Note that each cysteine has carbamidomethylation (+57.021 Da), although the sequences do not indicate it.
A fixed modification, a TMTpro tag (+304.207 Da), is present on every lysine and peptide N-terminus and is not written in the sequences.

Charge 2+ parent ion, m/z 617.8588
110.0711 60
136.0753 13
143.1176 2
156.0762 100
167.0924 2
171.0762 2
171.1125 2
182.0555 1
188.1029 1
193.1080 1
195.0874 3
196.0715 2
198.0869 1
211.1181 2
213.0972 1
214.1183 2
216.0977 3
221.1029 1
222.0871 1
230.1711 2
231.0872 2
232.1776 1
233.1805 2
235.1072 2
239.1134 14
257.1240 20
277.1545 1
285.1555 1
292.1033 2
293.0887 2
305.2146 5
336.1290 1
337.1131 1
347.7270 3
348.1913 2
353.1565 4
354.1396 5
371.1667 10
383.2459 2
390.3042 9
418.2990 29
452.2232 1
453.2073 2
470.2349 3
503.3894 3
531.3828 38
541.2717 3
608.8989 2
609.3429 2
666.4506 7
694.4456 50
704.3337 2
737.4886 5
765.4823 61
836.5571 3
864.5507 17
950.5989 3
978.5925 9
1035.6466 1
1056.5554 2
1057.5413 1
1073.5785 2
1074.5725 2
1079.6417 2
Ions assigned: 156.0762 is y1, 257.1240 is y2, 371.1667 is y3, 470.2349 is y4, 541.2717 is y5, 704.3337 is y6, 418.2990 is b1, 531.3828 is b2, 694.4456 is b3, 765.4823 is b4, 864.5507 is b5, 978.5925 is b6, 1079.6417 is b7, 239.1134 is y2-H2O, 353.1565 is y3-H2O, 354.1396 is y3-NH3, 452.2232 is y4-H2O, 453.2073 is y4-NH3, 390.3042 is a1, 503.3894 is a2, 666.4506 is a3, 737.4886 is a4, 836.5571 is a5, 950.5989 is a6, 609.3429 is precursor-NH3++, 143.1176 is int(AV-CO), 171.1125 is int(AV), 188.1029 is int(NT-CO), 198.0869 is int(NT-H2O), 214.1183 is int(VN), 216.0977 is int(NT), 235.1072 is int(YA), 277.1545 is int(LY), 285.1555 is int(AVN), 348.1913 is int(LYA), 110.0711 is immonium H, 136.0753 is immonium Y, 305.2146 is cleaved tag
Proposed peptide: LLYAVNTH
How sure: 99%
PTMs: only the fixed ones; Calculated mass: 1233.7042 Da; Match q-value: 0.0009; Source protein: Persulfide dioxygenase ETHE1, mitochondrial (ETHE1, O95571); Termini: one end was not made by the enzyme; Stretches of unproven order: none

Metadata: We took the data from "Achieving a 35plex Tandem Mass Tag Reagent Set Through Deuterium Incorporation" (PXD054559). Biological source: Homo sapiens. Sample details: material: cells. Digestion enzyme: trypsin. Fragmentation type: HCD.